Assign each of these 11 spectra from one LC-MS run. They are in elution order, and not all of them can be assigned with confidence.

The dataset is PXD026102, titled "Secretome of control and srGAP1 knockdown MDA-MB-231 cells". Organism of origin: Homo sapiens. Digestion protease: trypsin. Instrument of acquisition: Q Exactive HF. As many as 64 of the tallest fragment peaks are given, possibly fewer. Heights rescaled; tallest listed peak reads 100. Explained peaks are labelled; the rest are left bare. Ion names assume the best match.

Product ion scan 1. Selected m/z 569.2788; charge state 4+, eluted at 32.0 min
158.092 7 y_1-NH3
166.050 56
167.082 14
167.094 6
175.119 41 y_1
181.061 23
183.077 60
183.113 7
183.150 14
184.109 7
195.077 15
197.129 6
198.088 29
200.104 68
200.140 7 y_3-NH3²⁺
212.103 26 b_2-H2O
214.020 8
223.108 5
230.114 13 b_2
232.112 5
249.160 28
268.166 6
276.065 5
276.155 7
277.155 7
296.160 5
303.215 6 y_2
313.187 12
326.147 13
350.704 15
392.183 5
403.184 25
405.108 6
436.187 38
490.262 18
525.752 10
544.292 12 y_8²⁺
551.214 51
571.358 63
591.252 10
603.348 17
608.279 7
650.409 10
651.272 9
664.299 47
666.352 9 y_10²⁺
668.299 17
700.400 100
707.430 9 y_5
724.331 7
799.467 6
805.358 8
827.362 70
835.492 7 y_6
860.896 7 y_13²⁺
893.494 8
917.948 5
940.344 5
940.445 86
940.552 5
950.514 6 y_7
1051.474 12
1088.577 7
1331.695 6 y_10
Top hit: TQPNLDNC(+57.02)PFHDQPH(+57.02)LKR - very low, 30%; else TQPNLDNC(+57.02)PFH(+57.02)DQPHLKR - very low, 5%

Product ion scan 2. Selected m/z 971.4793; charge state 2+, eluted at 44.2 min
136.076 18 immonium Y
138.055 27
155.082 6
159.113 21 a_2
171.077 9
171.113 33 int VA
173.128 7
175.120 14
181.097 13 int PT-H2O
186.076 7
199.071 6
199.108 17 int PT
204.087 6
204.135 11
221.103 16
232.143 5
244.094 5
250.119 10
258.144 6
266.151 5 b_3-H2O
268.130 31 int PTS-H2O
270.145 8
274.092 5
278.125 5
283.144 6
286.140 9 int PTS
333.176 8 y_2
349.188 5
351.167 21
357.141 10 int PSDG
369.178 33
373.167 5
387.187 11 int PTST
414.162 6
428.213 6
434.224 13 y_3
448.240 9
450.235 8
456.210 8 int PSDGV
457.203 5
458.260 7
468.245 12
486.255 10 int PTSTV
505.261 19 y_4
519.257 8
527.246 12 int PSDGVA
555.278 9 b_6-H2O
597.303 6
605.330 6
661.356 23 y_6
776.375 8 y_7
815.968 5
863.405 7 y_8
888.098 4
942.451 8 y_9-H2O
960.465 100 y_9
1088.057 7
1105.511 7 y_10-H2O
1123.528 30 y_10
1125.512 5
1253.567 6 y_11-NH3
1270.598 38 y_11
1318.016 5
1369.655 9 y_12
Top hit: SVPTSTVFYPSDGVATE(+57.02)K - low, 40%; else SVPTSTVFYPSDGVATEK(+57.02) - very low, 35%

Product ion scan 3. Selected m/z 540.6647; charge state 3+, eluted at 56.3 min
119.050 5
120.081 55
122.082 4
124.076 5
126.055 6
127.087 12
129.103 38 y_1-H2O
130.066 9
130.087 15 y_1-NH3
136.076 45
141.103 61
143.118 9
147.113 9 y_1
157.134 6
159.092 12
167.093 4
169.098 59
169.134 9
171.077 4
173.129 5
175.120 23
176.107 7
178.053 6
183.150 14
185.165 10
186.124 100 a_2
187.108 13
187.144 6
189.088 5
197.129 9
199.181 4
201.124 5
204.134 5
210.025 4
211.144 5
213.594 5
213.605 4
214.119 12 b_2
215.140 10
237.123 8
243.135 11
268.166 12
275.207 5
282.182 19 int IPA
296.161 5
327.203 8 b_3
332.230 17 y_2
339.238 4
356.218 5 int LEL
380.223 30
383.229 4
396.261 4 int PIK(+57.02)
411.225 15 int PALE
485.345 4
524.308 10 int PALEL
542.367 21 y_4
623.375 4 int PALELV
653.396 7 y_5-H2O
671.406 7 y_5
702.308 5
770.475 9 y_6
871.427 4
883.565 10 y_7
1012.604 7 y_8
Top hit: NVIPALELVEPIK(+57.02)K - moderate, 65%; else NVIPALELVEPIKK(+57.02) - very low, 5%

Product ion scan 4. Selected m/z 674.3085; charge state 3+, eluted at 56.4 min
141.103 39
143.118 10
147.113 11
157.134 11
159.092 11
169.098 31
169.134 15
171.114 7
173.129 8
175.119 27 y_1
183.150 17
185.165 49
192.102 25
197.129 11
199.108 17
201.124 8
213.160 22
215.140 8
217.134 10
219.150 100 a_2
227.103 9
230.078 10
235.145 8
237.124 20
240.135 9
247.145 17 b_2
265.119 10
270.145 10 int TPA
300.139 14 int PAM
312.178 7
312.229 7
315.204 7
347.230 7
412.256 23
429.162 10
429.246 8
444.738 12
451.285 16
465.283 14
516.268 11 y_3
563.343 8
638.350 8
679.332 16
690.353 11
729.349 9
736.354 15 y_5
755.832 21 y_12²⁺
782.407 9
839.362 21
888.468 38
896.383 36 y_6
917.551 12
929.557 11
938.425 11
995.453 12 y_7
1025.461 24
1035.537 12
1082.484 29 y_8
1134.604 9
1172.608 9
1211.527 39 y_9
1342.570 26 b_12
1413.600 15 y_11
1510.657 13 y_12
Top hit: FVYTPAMESVC(+57.02)GYFH(+57.02)R - low, 50%

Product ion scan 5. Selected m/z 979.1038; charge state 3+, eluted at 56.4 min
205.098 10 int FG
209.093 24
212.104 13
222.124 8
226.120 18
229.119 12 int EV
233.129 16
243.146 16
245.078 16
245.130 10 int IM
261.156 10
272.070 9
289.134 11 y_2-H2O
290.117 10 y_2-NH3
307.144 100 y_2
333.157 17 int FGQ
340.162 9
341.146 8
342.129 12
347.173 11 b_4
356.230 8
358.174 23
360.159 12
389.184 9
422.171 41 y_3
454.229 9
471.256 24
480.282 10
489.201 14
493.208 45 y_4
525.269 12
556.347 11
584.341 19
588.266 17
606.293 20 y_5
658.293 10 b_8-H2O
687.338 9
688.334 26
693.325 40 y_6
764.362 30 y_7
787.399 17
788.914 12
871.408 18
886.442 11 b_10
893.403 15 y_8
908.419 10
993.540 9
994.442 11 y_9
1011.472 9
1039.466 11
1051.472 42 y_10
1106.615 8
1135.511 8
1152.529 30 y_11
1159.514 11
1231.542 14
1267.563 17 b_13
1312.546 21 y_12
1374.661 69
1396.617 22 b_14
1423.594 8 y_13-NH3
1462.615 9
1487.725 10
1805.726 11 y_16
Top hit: AAFGQGSGPIMLDEVQC(+57.02)TGTEASLADC(+57.02)K with a sodium ion in place of a proton (+21.982 Da); the site is not settled - high, 90%

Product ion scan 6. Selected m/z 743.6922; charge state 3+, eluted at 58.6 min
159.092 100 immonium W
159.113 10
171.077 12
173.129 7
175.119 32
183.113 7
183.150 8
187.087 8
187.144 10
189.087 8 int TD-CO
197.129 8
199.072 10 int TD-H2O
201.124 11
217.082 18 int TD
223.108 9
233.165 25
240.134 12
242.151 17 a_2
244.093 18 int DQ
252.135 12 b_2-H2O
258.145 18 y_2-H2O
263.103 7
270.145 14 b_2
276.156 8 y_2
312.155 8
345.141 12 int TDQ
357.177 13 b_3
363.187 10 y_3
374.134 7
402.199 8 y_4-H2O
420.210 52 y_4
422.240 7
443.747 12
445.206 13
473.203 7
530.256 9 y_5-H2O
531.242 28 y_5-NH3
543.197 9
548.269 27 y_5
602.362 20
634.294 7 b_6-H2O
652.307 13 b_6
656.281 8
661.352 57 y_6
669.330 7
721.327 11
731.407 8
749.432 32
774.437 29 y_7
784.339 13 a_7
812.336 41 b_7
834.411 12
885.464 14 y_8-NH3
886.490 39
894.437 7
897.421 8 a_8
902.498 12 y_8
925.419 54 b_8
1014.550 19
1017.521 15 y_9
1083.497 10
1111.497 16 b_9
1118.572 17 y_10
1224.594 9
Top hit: (+27.99)-LQSGTHC(+57.02)LWTDQLLQGSEK - high, 90%
PTMs: formylation on the N-terminus and carbamidomethylation on C7
Elemental formula: C95H149N27O33S
Bond coverage: 14 of 18

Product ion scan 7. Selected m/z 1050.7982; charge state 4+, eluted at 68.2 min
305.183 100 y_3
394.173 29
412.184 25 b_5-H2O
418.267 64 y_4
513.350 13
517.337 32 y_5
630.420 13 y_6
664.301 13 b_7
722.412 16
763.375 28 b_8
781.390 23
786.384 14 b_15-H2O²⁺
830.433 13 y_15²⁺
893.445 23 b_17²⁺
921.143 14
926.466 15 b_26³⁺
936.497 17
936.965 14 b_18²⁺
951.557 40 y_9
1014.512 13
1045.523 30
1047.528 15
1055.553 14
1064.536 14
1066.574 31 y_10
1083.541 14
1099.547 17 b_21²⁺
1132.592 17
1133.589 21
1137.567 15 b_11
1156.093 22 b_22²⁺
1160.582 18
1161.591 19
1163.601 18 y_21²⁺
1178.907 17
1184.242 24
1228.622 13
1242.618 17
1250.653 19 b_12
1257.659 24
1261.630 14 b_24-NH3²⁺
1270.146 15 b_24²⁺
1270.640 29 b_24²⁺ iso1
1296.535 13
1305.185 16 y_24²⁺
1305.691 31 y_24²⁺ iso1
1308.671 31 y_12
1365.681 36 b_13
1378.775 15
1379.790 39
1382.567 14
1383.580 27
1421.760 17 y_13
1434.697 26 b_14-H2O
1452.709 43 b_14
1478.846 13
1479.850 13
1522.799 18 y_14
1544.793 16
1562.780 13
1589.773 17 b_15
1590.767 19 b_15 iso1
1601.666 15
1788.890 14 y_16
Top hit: SGPSTPHVNFLLDSHPVSPEVIVEHTLNQN(+0.98)GYTLVITGK at M+2 - high, 90%
PTMs: deamidation on N30
Elemental formula: C188H293N49O60
Bond coverage: 22 of 38

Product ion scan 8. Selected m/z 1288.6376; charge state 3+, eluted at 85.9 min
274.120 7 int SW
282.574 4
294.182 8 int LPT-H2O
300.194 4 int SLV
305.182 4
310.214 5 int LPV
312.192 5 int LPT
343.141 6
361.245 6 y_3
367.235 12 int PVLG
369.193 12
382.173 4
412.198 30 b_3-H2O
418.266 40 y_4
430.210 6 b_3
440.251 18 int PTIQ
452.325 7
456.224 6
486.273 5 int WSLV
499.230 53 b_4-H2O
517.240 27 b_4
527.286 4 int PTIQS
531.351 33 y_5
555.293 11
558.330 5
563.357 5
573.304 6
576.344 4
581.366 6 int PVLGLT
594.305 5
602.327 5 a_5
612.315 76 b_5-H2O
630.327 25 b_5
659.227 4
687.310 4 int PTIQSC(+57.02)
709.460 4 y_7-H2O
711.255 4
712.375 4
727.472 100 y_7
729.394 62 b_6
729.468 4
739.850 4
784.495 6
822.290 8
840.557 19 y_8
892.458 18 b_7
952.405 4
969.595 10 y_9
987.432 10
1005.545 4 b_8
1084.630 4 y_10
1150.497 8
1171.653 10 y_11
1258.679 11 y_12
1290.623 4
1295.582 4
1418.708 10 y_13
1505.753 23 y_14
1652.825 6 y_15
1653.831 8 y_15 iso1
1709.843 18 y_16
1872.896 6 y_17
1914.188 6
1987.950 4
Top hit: (+57.02)-VSWSLVYLPTIQSC(+57.02)WNYGFSC(+57.02)SSDELPVLGLTK - moderate, 75%

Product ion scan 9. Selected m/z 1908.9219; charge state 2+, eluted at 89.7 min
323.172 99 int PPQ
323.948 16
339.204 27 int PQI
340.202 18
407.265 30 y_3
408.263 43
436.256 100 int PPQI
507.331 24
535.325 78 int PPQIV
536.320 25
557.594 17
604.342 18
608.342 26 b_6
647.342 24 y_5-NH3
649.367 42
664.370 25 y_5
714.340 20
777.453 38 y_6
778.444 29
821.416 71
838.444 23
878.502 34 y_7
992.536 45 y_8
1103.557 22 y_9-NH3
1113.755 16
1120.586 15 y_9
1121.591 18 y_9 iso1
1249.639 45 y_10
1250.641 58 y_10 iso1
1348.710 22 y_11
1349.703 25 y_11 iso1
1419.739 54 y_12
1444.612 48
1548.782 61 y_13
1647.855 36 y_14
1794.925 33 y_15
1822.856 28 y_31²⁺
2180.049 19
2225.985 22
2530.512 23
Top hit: ATPPQIVN(+0.98)GDQYC(+57.02)GDYELFVEAVEQNTLQEFLK - low, 60%; else ATPPQIVNGDQYC(+57.02)GDYELFVEAVEQNTLQEFLK at M+1 - very low, 30%

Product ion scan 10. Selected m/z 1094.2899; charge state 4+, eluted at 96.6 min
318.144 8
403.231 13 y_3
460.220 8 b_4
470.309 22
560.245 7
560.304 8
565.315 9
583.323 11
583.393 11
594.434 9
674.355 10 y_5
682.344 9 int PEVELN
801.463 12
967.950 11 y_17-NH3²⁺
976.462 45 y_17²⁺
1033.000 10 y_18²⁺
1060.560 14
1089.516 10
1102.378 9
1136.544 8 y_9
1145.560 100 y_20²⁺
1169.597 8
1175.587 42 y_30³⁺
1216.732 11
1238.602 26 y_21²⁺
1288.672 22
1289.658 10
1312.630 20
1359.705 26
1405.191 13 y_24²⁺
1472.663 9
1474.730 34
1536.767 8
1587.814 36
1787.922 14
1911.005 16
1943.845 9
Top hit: TNPFYPEVELNFISVFWPQLPNGLEAAYEFADRDEVR at M+1 - moderate, 80%; else TNPFYPEVELN(+0.98)FISVFWPQLPNGLEAAYEFADRDEVR - very low, 5%

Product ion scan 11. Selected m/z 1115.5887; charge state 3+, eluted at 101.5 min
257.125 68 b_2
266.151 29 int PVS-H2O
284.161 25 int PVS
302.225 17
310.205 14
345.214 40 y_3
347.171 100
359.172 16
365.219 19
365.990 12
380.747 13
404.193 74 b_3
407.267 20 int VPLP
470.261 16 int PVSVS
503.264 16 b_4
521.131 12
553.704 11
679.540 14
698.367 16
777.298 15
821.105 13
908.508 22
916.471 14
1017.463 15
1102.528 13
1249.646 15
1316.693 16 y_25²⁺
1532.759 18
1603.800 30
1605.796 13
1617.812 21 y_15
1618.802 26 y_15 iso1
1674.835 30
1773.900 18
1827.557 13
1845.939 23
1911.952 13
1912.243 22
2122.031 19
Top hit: (+57.02)-AQFVPLPVSVSVEFAVAATDC(+57.02)IAKEVVDPTK - very low, 20%; else AQFVPLPVSVSVEFAVAATDC(+57.02)IAK(+57.02)EVVDPTK - very low, 5%; else AQFVPLPVSVSVEFAVAATDC(+57.02)IAKE(+57.02)VVDPTK - very low, 5%; else AQFVPLPVSVSVEFAVAATDC(+57.02)IAKEVVD(+57.02)PTK - very low, 5%